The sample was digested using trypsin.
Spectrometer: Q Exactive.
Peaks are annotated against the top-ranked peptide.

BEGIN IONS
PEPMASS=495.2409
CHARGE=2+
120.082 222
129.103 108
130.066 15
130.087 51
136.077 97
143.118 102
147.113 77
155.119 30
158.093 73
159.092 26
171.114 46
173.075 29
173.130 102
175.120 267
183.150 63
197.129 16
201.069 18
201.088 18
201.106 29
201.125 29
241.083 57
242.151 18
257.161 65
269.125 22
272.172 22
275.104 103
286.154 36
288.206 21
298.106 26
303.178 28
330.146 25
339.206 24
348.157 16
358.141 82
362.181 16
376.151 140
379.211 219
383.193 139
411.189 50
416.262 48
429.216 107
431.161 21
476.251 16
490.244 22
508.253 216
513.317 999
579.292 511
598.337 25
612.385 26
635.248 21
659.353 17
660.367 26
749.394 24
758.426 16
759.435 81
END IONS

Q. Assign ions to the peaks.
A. 579.292 y5+ | 175.120 y1+ | 120.082 imm F | 379.211 y3+ | 508.253 y4+ | 383.193 a4+ | 158.093 y1-NH3+ | 241.083 b2+ | 411.189 b4+ | 298.106 b3+ | 749.394 y7+ | 490.244 y4-H2O+ | 242.151 int(GLA) | 362.181 y3-NH3+

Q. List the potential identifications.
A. [Gln->pyro-Glu]-QEGLAEGFR
Confidence in the match: 0.99

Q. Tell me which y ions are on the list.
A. y1, y3, y4, y5 and y7.

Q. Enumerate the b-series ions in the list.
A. b2, b3 and b4.

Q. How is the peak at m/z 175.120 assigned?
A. m/z 175.120 is due to y1+, that is, the last residue (R), charge 1+.

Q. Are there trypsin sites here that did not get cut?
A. Missed cleavages: none.